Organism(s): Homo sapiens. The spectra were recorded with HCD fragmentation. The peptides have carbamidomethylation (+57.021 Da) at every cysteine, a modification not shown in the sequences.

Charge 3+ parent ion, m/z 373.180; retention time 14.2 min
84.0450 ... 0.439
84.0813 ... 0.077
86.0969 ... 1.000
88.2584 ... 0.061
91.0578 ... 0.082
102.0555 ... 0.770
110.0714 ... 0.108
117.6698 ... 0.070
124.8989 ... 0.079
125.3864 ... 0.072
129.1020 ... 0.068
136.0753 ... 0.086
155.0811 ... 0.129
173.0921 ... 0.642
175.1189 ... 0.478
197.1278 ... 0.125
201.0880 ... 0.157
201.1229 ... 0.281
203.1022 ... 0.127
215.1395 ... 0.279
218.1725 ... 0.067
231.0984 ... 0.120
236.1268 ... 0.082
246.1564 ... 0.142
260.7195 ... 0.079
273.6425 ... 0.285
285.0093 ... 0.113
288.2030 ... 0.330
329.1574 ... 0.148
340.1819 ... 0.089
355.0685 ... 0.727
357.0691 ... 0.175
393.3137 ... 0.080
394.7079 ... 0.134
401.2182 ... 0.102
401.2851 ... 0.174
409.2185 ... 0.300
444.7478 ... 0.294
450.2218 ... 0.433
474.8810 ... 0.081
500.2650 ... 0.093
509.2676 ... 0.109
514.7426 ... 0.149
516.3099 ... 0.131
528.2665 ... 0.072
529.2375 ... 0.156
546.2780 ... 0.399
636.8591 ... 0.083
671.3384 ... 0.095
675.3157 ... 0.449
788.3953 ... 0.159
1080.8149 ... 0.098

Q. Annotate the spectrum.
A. 175.1189 (y1 +R), 246.1564 (y2 +A), 409.2185 (y3 +Y), 546.2780 (y4 +H), 273.6425 (y4++), 675.3157 (y5 +E), 788.3953 (y6 +I), 394.7079 (y6++), 201.0880 (b2 +AE), 528.2665 (y4-H2O), 329.1574 (y5-H2O++), 450.2218 (y7-H2O++), 514.7426 (y8-H2O++), 173.0921 (a2), 84.0450 (imm(E-H2O)), 86.0969 (imm(L/I)), 102.0555 (imm(E)), 110.0714 (imm(H)), 136.0753 (imm(Y))

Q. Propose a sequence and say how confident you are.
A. AEEIEHYAR
Confidence: near certain, 99%

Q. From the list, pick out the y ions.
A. y1, y2, y3, y4, y5 and y6.

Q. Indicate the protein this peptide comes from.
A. NBAS subunit of NRZ tethering complex (NBAS, A2RRP1), residues 850 to 858.

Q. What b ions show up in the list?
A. b2.

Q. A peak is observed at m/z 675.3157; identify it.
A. The ion y5 accounts for m/z 675.3157: the last 5 residues (EHYAR), charge 1+.